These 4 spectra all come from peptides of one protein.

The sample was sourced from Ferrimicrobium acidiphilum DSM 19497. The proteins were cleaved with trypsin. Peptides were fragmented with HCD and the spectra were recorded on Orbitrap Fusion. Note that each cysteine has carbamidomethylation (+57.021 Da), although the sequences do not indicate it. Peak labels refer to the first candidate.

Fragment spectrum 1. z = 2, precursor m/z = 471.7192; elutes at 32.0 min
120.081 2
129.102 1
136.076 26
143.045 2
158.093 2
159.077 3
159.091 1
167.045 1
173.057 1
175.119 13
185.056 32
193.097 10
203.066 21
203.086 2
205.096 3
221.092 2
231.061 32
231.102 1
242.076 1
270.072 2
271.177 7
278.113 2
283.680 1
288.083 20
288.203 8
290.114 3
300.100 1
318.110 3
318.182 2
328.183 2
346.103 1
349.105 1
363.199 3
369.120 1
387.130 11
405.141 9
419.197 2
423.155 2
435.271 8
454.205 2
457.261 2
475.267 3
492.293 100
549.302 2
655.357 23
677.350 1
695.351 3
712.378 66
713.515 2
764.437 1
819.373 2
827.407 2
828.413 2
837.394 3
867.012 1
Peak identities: [(175.119, "y1 +R"), (288.203, "y2 +L"), (435.271, "y3 +F"), (492.293, "y4 +G"), (655.357, "y5 +Y"), (328.183, "y5^2"), (712.378, "y6 +G"), (827.407, "y7 +D"), (231.061, "b2 +DD"), (288.083, "b3 +G"), (158.093, "y1-NH3"), (271.177, "y2-NH3"), (475.267, "y4-NH3"), (695.351, "y6-NH3"), (270.072, "b3-H2O"), (203.066, "a2"), (173.057, "int. DG"), (193.097, "int. GY-CO"), (205.096, "int. GF"), (221.092, "int. GY"), (278.113, "int. GYG"), (318.182, "int. GFL"), (120.081, "F immonium"), (136.076, "Y immonium"), (828.413, "y7+i")]
Ranking: {"DDGYGFLR": "99%"}

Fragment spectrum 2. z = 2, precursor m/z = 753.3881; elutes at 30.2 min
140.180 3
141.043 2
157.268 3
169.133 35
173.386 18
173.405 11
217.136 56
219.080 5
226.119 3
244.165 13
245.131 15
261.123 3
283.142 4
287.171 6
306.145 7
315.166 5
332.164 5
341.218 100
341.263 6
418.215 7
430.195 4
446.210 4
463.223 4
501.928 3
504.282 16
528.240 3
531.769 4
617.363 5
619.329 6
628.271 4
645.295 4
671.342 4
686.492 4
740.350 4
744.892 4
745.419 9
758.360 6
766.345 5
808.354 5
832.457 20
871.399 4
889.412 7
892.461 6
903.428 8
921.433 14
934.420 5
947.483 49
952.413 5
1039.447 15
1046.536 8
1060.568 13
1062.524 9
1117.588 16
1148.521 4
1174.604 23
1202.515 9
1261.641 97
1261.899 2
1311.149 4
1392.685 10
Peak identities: [(244.165, "y2 +PK"), (341.218, "y3 +P"), (504.282, "y4 +Y"), (617.363, "y5 +L"), (745.419, "y7 +GA"), (832.457, "y8 +S"), (947.483, "y9 +D"), (1060.568, "y10 +I"), (1117.588, "y11 +G"), (1174.604, "y12 +G"), (1261.641, "y13 +S"), (1392.685, "y14 +M"), (245.131, "b2 +IM"), (332.164, "b3 +S"), (446.210, "b5 +GG"), (889.412, "b10"), (871.399, "b10-H2O"), (217.136, "a2"), (418.215, "a5"), (219.080, "int. MS"), (261.123, "int. YP"), (315.166, "int. SGGI")]
Ranking: {"IMSGGIDSGALYPPK": "99%"}
Likely also present: SAFYSWASNM(ox)EAK (2+), giving b3 306.145, y7 766.345, y8 952.413, y9 1039.447, y10 1202.515

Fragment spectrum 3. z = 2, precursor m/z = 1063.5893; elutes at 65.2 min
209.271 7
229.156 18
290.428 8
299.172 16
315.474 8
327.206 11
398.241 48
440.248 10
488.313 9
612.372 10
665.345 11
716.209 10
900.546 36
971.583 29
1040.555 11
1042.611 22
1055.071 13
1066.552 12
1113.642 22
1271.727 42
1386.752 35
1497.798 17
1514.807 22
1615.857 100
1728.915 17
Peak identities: [(488.313, "y4"), (900.546, "y8"), (971.583, "y9 +A"), (1042.611, "y10 +A"), (1113.642, "y11 +A"), (1271.727, "y13 +GT"), (1386.752, "y14 +D"), (1514.807, "y15 +Q"), (1615.857, "y16 +T"), (1728.915, "y17 +I"), (327.206, "b3 +VLN"), (398.241, "b4 +A"), (612.372, "b6 +IT"), (1497.798, "y15-NH3"), (1066.552, "b11-H2O"), (1055.071, "prec-NH3^2"), (299.172, "int. LNA")]
Ranking: {"VLNAITQDGTAAAGLELLLDK": "99%"}

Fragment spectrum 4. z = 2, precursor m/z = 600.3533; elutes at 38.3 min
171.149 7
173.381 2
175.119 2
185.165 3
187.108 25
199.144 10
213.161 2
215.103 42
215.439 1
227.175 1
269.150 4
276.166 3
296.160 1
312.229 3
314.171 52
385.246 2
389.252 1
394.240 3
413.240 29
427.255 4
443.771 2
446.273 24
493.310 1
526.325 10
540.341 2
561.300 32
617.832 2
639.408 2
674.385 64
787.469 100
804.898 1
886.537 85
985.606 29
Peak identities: [(175.119, "y1 +R"), (276.166, "y2 +T"), (389.252, "y3 +I"), (446.273, "y4 +G"), (561.300, "y5 +D"), (674.385, "y6 +L"), (787.469, "y7 +I"), (394.240, "y7^2"), (886.537, "y8 +V"), (443.771, "y8^2"), (985.606, "y9 +V"), (493.310, "y9^2"), (215.103, "b2 +DV"), (314.171, "b3 +V"), (413.240, "b4 +V"), (526.325, "b5 +I"), (639.408, "b6 +L"), (296.160, "b3-H2O"), (187.108, "a2"), (385.246, "a4"), (171.149, "int. VV-CO"), (185.165, "int. VI-CO"), (199.144, "int. VV"), (213.161, "int. VI"), (227.175, "int. IL"), (312.229, "int. VVI")]
Ranking: {"DVVVILDGITR": "99%"}

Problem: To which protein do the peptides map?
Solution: Transcription termination factor Rho (rho, A0A0D8FWA6).

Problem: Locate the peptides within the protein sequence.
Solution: DDGYGFLR (232-239), DVVVILDGITR (429-439), IMSGGIDSGALYPPK (454-468), VLNAITQDGTAAAGLELLLDK (556-576).

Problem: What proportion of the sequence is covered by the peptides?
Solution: 55 of 596 residues (9%).